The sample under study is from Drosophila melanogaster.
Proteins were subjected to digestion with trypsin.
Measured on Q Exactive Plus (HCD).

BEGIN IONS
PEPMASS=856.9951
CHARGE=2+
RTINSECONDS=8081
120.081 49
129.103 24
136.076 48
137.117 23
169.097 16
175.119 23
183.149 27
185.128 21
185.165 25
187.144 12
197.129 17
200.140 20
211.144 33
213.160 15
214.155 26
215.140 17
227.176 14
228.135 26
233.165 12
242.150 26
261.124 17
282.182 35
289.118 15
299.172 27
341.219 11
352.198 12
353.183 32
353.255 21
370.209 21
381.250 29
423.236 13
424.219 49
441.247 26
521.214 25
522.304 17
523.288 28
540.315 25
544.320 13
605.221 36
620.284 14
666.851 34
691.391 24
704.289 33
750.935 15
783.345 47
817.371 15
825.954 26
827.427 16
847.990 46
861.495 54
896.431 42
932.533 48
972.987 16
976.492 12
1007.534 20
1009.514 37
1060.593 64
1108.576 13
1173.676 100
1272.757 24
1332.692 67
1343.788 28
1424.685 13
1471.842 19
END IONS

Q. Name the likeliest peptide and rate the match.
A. QIQAVIQAGIFQQLR, firm, 99%

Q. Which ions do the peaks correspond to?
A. 120.081 = imm(F); 175.119 = y1; 185.165 = internal VI-CO; 213.160 = internal VI; 214.155 = a2; 242.150 = b2; 299.172 = internal QAV; 341.219 = internal VIQ; 352.198 = b3-H2O; 353.183 = b3-NH3; 370.209 = b3; 423.236 = b4-H2O; 424.219 = b4-NH3; 441.247 = b4; 522.304 = b5-H2O; 523.288 = b5-NH3; 540.315 = b5; 544.320 = y4; 691.391 = y5; 847.990 = precursor-H2O++; 861.495 = y7; 932.533 = y8; 1060.593 = y9; 1173.676 = y10; 1343.788 = y12; 1471.842 = y13